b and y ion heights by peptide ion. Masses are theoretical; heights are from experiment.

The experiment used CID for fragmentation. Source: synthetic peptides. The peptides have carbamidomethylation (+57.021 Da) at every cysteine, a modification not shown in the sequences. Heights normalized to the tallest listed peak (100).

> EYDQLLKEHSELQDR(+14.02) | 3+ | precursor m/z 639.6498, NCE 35
189.135  16% <y1>
293.113  4% <b2>
304.162  2% <y2>
408.140  5% <b3>
432.220  19% <y3>
449.723  26% <y7²⁺>
510.256  3% <b8²⁺>
514.244  13% <y8²⁺>
545.304  31% <y4>
578.291  19% <y9²⁺>
578.785  75% <b9²⁺>
622.301  65% <b10²⁺>
649.283  2% <b5>
674.347  30% <y5>
686.823  11% <b11²⁺>
691.375  42% <y11²⁺>
743.365  9% <b12²⁺>
755.405  19% <y12²⁺>
761.379  87% <y6>
762.367  39% <b6>
807.394  3% <b13²⁺>
812.918  100% <y13²⁺>
864.907  50% <b14²⁺>
890.462  2% <b7>
894.450  4% <y14²⁺>
898.438  6% <y7>
1019.504  5% <b8>
1027.480  6% <y8>
1155.575  3% <y9>
1156.563  3% <b9>

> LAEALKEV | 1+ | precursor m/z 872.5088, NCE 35
314.171  10% <b3>
375.224  8% <y3>
385.208  9% <b4>
488.308  7% <y4>
498.292  19% <b5>
559.345  1% <y5>
626.387  24% <b6>
688.388  11% <y6>
755.430  100% <b7>
759.425  4% <y7>

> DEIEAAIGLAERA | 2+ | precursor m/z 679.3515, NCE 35
245.077  2% <b2>
246.156  3% <y2>
358.161  3% <b3>
375.199  10% <y3>
446.236  17% <y4>
487.203  3% <b4>
557.317  4% <y11²⁺>
558.241  6% <b5>
559.320  16% <y5>
616.341  36% <y6>
621.838  6% <y12²⁺>
629.278  16% <b6>
634.828  100% <b12²⁺>
729.425  11% <y7>
742.362  25% <b7>
799.383  9% <b8>
800.462  12% <y8>
871.500  6% <y9>
912.467  16% <b9>
983.504  10% <b10>
1000.542  5% <y10>
1112.547  6% <b11>
1113.626  3% <y11>

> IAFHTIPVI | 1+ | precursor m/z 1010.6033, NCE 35
441.307  2% <y4>
469.256  3% <b4>
542.355  2% <y5>
570.303  17% <b5>
679.414  4% <y6>
683.388  100% <b6>
780.440  2% <b7>
826.482  3% <y7>
879.509  22% <b8>
897.519  3% <y8>

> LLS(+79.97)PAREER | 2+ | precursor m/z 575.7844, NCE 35
175.119  9% <y1>
227.175  3% <b2>
304.162  66% <y2>
330.675  4% <y5²⁺>
379.201  100% <y6²⁺>
394.174  16% <b3>
433.204  12% <y3>
462.700  56% <y7²⁺>
491.227  2% <b4>
519.242  5% <y8²⁺>
562.264  3% <b5>
589.305  4% <y4>
718.365  9% <b6>
757.395  18% <y6>
847.407  26% <b7>
924.393  5% <y7>
976.450  6% <b8>

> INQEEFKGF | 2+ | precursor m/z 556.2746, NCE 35
166.086  8% <y1>
223.108  29% <y2>
228.134  33% <b2>
314.160  2% <y5²⁺>
351.203  50% <y3>
356.193  25% <b3>
442.711  35% <y7²⁺>
445.224  11% <b7²⁺>
473.735  3% <b8²⁺>
485.235  27% <b4>
498.271  65% <y4>
499.733  38% <y8²⁺>
614.278  28% <b5>
627.314  72% <y5>
756.356  60% <y6>
761.346  36% <b6>
884.415  100% <y7>
889.441  33% <b7>
946.463  19% <b8>
998.458  16% <y8>

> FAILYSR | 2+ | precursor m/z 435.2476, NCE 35
175.119  2% <y1>
219.113  57% <b2>
262.151  9% <y2>
326.195  17% <y5²⁺>
332.197  44% <b3>
425.214  58% <y3>
445.281  11% <b4>
538.298  73% <y4>
608.344  5% <b5>
651.382  100% <y5>
695.376  1% <b6>
722.420  6% <y6>

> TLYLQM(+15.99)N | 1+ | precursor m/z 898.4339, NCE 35
280.096  13% <y2>
378.202  16% <b3>
408.155  29% <y3>
491.286  15% <b4>
521.239  38% <y4>
619.345  31% <b5>
684.302  100% <y5>
766.380  63% <b6>

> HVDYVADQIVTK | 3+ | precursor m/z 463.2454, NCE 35
147.113  11% <y1>
230.660  6% <y4²⁺>
248.160  39% <y2>
307.650  44% <b5²⁺>
343.169  67% <b6²⁺>
347.229  22% <y3>
352.162  22% <b3>
387.721  100% <y7²⁺>
400.682  11% <b7²⁺>
515.225  89% <b4>
521.254  50% <b9²⁺>
570.788  100% <b10²⁺>
588.372  22% <y5>
614.293  100% <b5>
621.312  78% <b11²⁺>
685.330  22% <b6>
703.398  61% <y6>
774.436  83% <y7>

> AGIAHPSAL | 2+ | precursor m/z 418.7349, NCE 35
129.066  5% <b2>
132.102  22% <y1>
203.139  10% <y2>
242.150  20% <b3>
290.171  2% <y3>
313.187  10% <b4>
353.188  25% <b8²⁺>
354.706  60% <y7²⁺>
383.216  16% <y8²⁺>
387.224  90% <y4>
450.246  60% <b5>
524.283  22% <y5>
547.299  2% <b6>
595.320  98% <y6>
634.331  17% <b7>
705.368  100% <b8>
708.404  34% <y7>
765.425  19% <y8>

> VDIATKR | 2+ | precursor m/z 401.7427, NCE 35
175.119  30% <y1>
215.103  12% <b2>
238.153  3% <y4²⁺>
294.695  100% <y5²⁺>
303.214  4% <y2>
328.187  8% <b3>
352.208  31% <y6²⁺>
404.262  4% <y3>
475.299  58% <y4>
500.271  2% <b5>
588.383  35% <y5>
703.410  10% <y6>

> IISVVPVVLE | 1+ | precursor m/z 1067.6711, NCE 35
413.276  1% <b4>
512.344  8% <b5>
556.334  100% <y5>
609.397  5% <b6>
655.403  14% <y6>
708.465  17% <b7>
754.471  4% <y7>
807.534  38% <b8>
841.503  11% <y8>
920.618  32% <b9>

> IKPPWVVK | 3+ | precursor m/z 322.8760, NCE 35
147.113  8% <y1>
173.128  3% <y3²⁺>
242.186  9% <b2>
246.181  17% <y2>
311.689  51% <b5²⁺>
339.239  3% <b3>
345.250  44% <y3>
361.223  8% <b6²⁺>
363.221  61% <y6²⁺>
427.268  100% <y7²⁺>
531.329  7% <y4>
622.371  3% <b5>